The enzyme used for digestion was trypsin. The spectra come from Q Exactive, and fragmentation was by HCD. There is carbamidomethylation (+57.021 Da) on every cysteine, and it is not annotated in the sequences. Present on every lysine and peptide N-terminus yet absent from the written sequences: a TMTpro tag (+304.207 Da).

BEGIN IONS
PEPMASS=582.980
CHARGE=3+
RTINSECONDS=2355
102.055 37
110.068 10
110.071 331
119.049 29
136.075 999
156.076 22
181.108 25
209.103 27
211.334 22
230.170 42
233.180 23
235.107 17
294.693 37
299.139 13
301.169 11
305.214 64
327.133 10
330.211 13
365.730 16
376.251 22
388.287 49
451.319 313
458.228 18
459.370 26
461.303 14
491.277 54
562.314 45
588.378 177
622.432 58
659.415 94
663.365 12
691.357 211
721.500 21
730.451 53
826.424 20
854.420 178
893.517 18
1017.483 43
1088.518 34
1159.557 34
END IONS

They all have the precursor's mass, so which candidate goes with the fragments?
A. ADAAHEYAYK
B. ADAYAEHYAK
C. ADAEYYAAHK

Answer C: ADAEYYAAHK. Matched b and y ions stand at 4 for A, 4 for B and 16 for C.

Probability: 99%
Marked peaks: immonium E = 102.055; immonium H = 110.071; immonium Y = 136.075; internal AH-CO = 181.108; internal AH = 209.103; internal YA = 235.107; y2++ = 294.693; internal YY-CO = 299.139; cleaved tag = 305.214; internal YY = 327.133; y3++ = 330.211; y4++ = 365.730; b1 = 376.251; y1 = 451.319; b2 = 491.277; b3 = 562.314; y2 = 588.378; y3 = 659.415; a4 = 663.365; b4 = 691.357; y4 = 730.451; a5 = 826.424; b5 = 854.420; y5 = 893.517; b6 = 1017.483; b7 = 1088.518; b8 = 1159.557